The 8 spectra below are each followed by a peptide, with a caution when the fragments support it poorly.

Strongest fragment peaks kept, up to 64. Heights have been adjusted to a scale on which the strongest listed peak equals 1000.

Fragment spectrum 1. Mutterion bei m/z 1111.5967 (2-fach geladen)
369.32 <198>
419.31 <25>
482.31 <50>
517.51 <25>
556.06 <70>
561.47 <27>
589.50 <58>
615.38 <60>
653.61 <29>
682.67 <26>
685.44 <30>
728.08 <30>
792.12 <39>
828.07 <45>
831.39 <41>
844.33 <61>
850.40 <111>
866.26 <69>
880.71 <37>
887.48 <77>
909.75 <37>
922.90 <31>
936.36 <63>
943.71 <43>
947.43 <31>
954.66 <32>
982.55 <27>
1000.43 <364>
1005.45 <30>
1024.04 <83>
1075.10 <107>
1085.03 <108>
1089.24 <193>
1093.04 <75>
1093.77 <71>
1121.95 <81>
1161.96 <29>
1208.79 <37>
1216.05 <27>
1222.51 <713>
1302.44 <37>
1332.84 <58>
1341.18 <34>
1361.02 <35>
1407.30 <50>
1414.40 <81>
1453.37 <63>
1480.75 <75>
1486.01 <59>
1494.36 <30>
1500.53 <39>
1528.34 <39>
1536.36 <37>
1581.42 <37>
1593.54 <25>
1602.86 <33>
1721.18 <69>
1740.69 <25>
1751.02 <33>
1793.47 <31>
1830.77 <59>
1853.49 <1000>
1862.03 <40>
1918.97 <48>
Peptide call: [Delta:H(2)C(2)]-VSFPVDSELPPNVSVFIPPR
Conf.: weak, 40%
Could also be: -
Ion assignments:
- 369.32: y3
- 482.31: y4
- 556.06: b5
- 887.48: b8
- 982.55: b9-H2O
- 1000.43: b9
- 1005.45: y18++
- 1222.51: y11
- 1593.54: b15
- 1740.69: b16
- 1853.49: b17

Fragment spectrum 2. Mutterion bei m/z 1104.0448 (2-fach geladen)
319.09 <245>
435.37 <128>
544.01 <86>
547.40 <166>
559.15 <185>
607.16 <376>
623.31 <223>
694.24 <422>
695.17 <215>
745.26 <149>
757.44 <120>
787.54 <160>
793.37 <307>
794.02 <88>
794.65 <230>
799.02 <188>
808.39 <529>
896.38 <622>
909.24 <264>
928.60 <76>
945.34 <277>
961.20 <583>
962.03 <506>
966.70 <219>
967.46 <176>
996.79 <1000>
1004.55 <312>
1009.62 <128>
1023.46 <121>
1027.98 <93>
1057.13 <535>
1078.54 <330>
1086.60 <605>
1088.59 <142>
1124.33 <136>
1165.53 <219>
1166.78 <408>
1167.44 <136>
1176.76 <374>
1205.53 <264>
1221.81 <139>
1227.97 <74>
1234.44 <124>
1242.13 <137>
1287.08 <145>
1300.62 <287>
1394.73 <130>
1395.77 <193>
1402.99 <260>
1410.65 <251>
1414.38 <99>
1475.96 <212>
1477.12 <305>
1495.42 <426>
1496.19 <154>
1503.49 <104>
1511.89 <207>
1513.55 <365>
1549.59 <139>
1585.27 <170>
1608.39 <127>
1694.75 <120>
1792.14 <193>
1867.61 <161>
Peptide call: SQAPLE[Methyl]SSLDSLGDVFLDSGR
Conf.: very weak, 35%
Could also be: -
Ion assignments:
- 319.09: y3
- 547.40: y5
- 623.31: b6-NH3
- 694.24: y6
- 695.17: y6 13C
- 793.37: y7
- 961.20: y18++
- 996.79: y19++
- 1078.54: y10
- 1165.53: y11
- 1513.55: b15
- 1549.59: y15-H2O

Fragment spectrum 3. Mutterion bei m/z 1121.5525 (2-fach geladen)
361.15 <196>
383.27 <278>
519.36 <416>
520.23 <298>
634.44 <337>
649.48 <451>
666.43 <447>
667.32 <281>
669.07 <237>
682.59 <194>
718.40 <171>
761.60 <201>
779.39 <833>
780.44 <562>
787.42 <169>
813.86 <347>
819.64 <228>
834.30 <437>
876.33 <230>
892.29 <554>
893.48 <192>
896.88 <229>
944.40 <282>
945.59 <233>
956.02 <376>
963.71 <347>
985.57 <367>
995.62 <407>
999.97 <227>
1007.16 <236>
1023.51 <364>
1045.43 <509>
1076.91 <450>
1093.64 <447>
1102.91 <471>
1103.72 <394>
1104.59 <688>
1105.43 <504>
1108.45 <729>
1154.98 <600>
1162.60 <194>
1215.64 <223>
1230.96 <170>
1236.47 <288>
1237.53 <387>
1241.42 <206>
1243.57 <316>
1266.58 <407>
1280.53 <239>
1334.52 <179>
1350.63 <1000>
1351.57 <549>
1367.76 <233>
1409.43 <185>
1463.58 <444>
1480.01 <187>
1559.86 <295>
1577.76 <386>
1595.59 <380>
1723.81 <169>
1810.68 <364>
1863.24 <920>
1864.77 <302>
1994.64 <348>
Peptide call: [Delta:H(2)C(2)]-VFYTELLNLC[Carbamidomethyl]EAEDSALTK
Conf.: strong, 90%
Could also be: -
Mass error: +1.3 ppm
Organism: Homo sapiens
Ion assignments:
- 361.15: y3
- 519.36: y5
- 634.44: y6
- 666.43: b5
- 761.60: b6-H2O
- 779.39: b6
- 834.30: y8
- 892.29: b7
- 893.48: b7 13C
- 963.71: y9
- 985.57: y17++
- 1236.47: y11
- 1350.63: y12
- 1351.57: y12 13C
- 1463.58: y13
- 1559.86: y14-NH3
- 1723.81: b14
- 1810.68: b15

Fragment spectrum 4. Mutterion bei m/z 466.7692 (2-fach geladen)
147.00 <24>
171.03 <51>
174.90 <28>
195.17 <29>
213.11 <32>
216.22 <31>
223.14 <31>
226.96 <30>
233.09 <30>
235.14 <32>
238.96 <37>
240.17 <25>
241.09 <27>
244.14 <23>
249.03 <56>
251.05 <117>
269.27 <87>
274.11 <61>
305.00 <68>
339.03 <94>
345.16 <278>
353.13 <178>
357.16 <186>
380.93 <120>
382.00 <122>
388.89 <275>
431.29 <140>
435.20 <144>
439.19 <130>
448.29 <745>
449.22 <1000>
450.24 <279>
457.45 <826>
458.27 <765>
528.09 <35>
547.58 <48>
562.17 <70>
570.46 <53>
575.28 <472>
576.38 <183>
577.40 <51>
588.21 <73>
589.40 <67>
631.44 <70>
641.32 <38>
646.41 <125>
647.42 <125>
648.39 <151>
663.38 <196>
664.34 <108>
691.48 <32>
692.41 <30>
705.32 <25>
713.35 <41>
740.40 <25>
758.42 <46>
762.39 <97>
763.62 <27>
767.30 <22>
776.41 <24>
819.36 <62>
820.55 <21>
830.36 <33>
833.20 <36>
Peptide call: LGNW[Trp->Kynurenin]LAVR
Conf.: strong, 90%
Could also be: -
Mass error: -0.1 ppm
Organism: Homo sapiens
Ion assignments:
- 171.03: b2
- 274.11: y2
- 345.16: y3
- 382.00: y6++
- 457.45: prec-H2O++
- 588.21: b5
- 641.32: b6-H2O
- 648.39: y5
- 740.40: b7-H2O
- 758.42: b7
- 762.39: y6
- 819.36: y7
- 820.55: y7 13C

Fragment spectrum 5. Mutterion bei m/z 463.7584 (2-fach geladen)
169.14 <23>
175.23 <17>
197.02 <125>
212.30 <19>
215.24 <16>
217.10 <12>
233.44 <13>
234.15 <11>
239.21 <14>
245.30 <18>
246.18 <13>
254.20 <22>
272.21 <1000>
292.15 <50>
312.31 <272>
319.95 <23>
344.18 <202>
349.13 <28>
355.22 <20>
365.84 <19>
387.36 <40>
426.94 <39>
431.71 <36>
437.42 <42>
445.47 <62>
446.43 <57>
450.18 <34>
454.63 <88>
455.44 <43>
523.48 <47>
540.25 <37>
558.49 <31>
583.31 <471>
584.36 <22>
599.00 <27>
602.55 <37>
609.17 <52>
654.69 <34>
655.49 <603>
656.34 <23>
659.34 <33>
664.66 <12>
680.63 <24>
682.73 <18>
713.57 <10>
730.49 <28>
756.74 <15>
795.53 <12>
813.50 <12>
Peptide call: [Delta:H(2)C(2)]-LGFPVDPR
Conf.: moderate, 80%
Could also be: -
Ion assignments:
- 169.14: a2
- 197.02: b2
- 254.20: y2-H2O
- 272.21: y2
- 292.15: y5++
- 344.18: b3
- 387.36: y3
- 454.63: prec-H2O++
- 540.25: b5
- 583.31: y5
- 584.36: y5 13C
- 655.49: b6
- 656.34: b6 13C
- 730.49: y6

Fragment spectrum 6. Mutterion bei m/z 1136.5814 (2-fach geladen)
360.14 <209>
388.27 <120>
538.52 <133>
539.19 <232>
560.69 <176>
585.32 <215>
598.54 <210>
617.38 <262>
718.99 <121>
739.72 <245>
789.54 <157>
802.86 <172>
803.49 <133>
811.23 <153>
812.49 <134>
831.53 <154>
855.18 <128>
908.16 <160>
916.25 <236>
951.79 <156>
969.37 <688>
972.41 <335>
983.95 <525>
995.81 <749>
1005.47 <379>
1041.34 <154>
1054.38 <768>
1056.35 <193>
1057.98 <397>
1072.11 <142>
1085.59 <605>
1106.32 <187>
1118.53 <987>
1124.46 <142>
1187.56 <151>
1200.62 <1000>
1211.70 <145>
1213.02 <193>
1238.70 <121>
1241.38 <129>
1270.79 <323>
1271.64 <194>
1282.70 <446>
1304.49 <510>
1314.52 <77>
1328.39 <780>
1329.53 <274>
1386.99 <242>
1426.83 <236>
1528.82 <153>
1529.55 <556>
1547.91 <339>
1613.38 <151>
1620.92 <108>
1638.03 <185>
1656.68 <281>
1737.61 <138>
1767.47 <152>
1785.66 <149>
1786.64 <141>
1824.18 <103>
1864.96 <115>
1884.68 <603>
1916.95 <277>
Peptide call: EAALTSEE[Methyl]VGADLEQVEVLQK
Conf.: very weak, 15%
Could also be: EAALTSE[Methyl]EVGADLEQVEVLQK (very weak, 15%); E[Methyl]AALTSEEVGADLEQVEVLQK (very weak, 5%)
Ion assignments for the leading candidate:
- 388.27: y3
- 916.25: a9
- 972.41: y8
- 1054.38: b11-H2O
- 1072.11: y20++
- 1085.59: y9
- 1187.56: b12
- 1200.62: y10
- 1328.39: y12
- 1329.53: y12 13C
- 1656.68: b16
- 1785.66: b17
- 1884.68: b18

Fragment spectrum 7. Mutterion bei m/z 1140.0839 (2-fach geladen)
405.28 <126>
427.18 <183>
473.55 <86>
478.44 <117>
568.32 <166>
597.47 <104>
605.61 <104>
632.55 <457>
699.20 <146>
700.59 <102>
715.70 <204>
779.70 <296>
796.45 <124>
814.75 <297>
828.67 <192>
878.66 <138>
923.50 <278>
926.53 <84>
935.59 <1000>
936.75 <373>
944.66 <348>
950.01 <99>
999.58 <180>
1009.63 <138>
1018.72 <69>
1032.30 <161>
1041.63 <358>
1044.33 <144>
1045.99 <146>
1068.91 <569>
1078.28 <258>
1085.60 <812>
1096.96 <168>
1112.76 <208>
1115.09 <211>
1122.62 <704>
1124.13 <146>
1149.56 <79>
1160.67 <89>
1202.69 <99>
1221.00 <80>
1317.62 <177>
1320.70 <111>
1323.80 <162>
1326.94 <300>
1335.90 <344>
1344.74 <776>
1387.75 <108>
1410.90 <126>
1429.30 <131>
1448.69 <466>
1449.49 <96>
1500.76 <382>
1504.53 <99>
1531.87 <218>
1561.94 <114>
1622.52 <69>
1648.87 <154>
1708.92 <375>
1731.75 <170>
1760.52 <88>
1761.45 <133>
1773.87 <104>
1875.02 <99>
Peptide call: ISDGVVLFIDAAE[Methyl]GVM[Oxidation]LNTER
Conf.: strong, 90%
Could also be: -
Mass error: +0.8 ppm
Organism: Homo sapiens
Ion assignments:
- 405.28: y3
- 632.55: y5
- 878.66: y7
- 926.53: b9-H2O
- 935.59: y8
- 936.75: y8 13C
- 944.66: b9
- 1041.63: b10-H2O
- 1112.76: b11-H2O
- 1149.56: y10
- 1202.69: y11-H2O
- 1317.62: y12-H2O
- 1335.90: y12
- 1344.74: b13
- 1448.69: y13
- 1500.76: b15
- 1708.92: y15
- 1875.02: b18

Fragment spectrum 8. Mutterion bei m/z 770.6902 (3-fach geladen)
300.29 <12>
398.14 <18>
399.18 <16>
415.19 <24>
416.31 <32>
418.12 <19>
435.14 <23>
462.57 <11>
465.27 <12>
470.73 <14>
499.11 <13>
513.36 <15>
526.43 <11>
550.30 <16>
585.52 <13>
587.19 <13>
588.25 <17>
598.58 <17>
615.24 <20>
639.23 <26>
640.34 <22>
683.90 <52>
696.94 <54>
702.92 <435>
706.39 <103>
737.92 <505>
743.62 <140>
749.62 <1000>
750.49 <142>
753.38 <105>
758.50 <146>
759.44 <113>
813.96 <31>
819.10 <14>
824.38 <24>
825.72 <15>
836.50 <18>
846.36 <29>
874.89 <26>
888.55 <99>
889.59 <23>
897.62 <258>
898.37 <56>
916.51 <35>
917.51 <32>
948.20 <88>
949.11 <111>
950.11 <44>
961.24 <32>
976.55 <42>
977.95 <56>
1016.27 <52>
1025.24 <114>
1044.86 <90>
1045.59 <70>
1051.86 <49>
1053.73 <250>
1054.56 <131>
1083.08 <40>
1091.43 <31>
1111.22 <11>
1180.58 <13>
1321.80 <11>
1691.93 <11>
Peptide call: GM[Oxidation]GPGTPAGYGRGRE[Methyl]EYEGPNK
Conf.: very weak, 30%
Could also be: -
Ion assignments:
- 415.19: y4
- 416.31: b5
- 702.92: y20+++
- 737.92: b15++
- 874.89: b17-H2O++
- 888.55: y16-H2O++
- 897.62: y16++
- 948.20: y17++
- 976.55: y18++
- 1025.24: y19++
- 1044.86: y20-H2O++ or y20-NH3++
- 1053.73: y20++

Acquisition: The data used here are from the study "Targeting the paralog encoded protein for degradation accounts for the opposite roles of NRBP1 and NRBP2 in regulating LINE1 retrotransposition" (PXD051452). Species of origin: Homo sapiens. Proteolysis: trypsin. Fragment masses are of low resolution, good to about 0.5 m/z.